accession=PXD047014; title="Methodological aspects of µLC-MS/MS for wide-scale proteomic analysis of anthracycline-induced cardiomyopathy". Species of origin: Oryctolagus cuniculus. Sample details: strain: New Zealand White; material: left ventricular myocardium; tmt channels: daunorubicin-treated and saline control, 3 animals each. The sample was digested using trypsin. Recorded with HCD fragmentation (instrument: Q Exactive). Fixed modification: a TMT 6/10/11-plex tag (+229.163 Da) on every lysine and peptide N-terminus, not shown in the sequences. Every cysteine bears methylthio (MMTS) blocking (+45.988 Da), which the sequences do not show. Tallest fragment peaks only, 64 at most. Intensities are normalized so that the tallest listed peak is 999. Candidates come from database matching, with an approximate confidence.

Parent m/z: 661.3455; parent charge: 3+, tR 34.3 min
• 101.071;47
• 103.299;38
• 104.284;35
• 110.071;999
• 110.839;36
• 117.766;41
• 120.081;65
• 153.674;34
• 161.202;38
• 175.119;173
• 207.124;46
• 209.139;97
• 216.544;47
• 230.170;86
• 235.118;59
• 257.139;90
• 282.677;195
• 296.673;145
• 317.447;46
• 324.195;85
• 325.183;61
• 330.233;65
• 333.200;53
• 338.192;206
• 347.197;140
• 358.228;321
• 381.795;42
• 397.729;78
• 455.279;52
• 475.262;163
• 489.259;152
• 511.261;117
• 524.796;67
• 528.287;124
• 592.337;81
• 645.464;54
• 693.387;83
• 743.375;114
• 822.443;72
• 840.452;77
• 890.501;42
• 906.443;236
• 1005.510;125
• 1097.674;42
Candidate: QPHTFHVYSQPGAQR (99%)
Mods: only the fixed ones
Error: +1.3 ppm
Matched intensity: 72%
Cleavages seen: 10 of 14
Species: Oryctolagus cuniculus
Precursor neutral mass: 1981.015 Da
Peak annotations:
• 101.071;47 imm. Q
• 103.299;38 unknown
• 104.284;35 unknown
• 110.071;999 imm. H
• 110.839;36 unknown
• 117.766;41 unknown
• 120.081;65 imm. F
• 153.674;34 unknown
• 161.202;38 unknown
• 175.119;173 y(1)
• 207.124;46 int(PH-CO)
• 209.139;97 unknown
• 216.544;47 unknown
• 230.170;86 whole tag
• 235.118;59 int(PH)
• 257.139;90 unknown
• 282.677;195 unknown
• 296.673;145 b(3)++
• 317.447;46 unknown
• 324.195;85 unknown
• 325.183;61 unknown
• 330.233;65 a(1)
• 333.200;53 unknown
• 338.192;206 b(4)-H2O++
• 347.197;140 b(4)++
• 358.228;321 b(1)
• 381.795;42 unknown
• 397.729;78 unknown
• 455.279;52 b(2)
• 475.262;163 unknown
• 489.259;152 b(6)++
• 511.261;117 y(5)-NH3
• 524.796;67 unknown
• 528.287;124 y(5)
• 592.337;81 b(3)
• 645.464;54 unknown
• 693.387;83 b(4)
• 743.375;114 y(7)
• 822.443;72 b(5)-H2O
• 840.452;77 b(5)
• 890.501;42 unknown
• 906.443;236 y(8)
• 1005.510;125 y(9)
• 1097.674;42 unknown